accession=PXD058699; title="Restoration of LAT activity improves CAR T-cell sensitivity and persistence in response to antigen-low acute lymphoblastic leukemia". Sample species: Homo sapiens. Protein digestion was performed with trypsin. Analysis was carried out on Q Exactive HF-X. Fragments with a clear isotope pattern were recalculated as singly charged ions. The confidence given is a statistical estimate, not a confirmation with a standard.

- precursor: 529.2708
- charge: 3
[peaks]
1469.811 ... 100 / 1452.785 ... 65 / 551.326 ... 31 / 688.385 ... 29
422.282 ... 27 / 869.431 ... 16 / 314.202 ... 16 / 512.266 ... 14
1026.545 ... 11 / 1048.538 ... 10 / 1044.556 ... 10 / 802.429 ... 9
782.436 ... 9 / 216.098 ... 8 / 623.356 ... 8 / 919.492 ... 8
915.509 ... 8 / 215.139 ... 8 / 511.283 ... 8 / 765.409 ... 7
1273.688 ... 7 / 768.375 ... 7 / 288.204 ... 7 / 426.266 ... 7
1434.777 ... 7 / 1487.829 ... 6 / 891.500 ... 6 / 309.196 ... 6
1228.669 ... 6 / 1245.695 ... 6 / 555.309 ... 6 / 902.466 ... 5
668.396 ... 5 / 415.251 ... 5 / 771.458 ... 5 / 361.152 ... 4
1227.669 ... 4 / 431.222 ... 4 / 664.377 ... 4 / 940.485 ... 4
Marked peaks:
ion	m/z
y2 +QR(+6)	309.196
y3 +I	422.282
y4 +E	551.326
y5 +H	688.385
y6 +N	802.429
y7 +L	915.509
y8 +E	1044.556
y8-H2O	1026.545
y10-H3PO4	1245.695
y10-H3PO4 2+	623.356
a2	215.139
Peptide call: ELS(ph)K(+4)ELNHEIQR(+6) (99%)
Modified residues: phosphorylation on S3, a SILAC label on K4 and a heavy SILAC label on R12 | Elemental formula: C57[13C]6H103[2H]4N20O25P | Mass error: -0.0 ppm | Bond coverage: 7 of 11 | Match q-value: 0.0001 | Protein match: Lysine-specific demethylase 2B (KDM2B, Q8NHM5) | Position in protein: 949-960 | Residues whose order the peaks leave open: E1-K4, Q11-R12